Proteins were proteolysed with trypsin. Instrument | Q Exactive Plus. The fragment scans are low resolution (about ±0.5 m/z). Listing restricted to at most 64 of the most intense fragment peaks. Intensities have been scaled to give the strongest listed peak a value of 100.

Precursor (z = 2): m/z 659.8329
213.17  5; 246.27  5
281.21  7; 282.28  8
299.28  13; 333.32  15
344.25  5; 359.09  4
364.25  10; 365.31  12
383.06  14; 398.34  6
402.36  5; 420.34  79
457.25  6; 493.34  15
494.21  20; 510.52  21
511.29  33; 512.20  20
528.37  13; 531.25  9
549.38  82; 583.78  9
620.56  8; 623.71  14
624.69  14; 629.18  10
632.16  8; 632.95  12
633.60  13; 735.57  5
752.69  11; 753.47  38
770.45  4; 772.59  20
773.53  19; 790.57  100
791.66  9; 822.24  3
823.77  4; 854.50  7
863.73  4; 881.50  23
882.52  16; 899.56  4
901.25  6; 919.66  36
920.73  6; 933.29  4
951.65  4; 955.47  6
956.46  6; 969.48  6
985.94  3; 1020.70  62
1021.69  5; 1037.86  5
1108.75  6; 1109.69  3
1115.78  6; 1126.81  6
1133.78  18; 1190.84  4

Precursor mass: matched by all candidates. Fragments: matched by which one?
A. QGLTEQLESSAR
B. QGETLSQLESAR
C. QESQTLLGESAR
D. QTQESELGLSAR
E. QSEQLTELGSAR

A (QGLTEQLESSAR). Matched ions (b and y): 13 for A, 5 for B, 5 for C, 3 for D and 4 for E.

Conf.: confident
Identified fragments:
- 246.27: y2
- 281.21: b3-H2O
- 282.28: b3-NH3
- 299.28: b3
- 333.32: y3
- 402.36: y4-H2O
- 420.34: y4
- 549.38: y5
- 753.47: b7-NH3
- 770.45: b7
- 772.59: y7-H2O
- 790.57: y7
- 791.66: y7 13C
- 881.50: b8-H2O
- 899.56: b8
- 919.66: y8
- 920.73: y8 13C
- 1020.70: y9
- 1021.69: y9 13C
- 1115.78: y10-H2O
- 1126.81: b11-H2O
- 1133.78: y10
- 1190.84: y11